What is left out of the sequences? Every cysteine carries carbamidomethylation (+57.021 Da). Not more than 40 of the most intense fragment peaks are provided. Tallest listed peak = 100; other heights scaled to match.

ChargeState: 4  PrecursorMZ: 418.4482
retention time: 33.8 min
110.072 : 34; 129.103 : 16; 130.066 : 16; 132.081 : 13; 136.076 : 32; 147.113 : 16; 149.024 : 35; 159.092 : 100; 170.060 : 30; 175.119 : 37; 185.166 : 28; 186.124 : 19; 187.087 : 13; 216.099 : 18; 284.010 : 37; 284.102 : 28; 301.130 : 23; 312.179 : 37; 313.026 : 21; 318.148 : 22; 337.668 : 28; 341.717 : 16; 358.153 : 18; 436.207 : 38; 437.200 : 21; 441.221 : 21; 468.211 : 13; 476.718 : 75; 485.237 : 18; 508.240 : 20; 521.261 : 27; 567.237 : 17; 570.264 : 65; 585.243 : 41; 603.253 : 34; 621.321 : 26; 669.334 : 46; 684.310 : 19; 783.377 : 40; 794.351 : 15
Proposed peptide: GYHGSTVWNVEEHR (near certain)
Modified residues: none
Chemical formula: C73H103N23O23
Calculated mass: 1669.7597 Da
Mass error: +2.4 ppm
Share of listed intensity explained: 55%
Protein: Protein O-mannosyl-transferase 1 (POMT1, Q9Y6A1)
Taxon: Homo sapiens
Peak annotations: imm H = 110.07 | imm Y = 136.08 | imm W = 159.09 | y1 = 175.12 | internal YH = 301.13 | y2 = 312.18 | b3 = 358.15 | y3 = 441.22 | y7-17^2 = 476.72 | y7^2 = 485.24 | y4 = 570.26 | b6-18 = 585.24 | b6 = 603.25 | y5 = 669.33 | b7-18 = 684.31 | y6 = 783.38

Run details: Sample: Homo sapiens. The protease here was trypsin. Tandem mass spectra were obtained by HCD.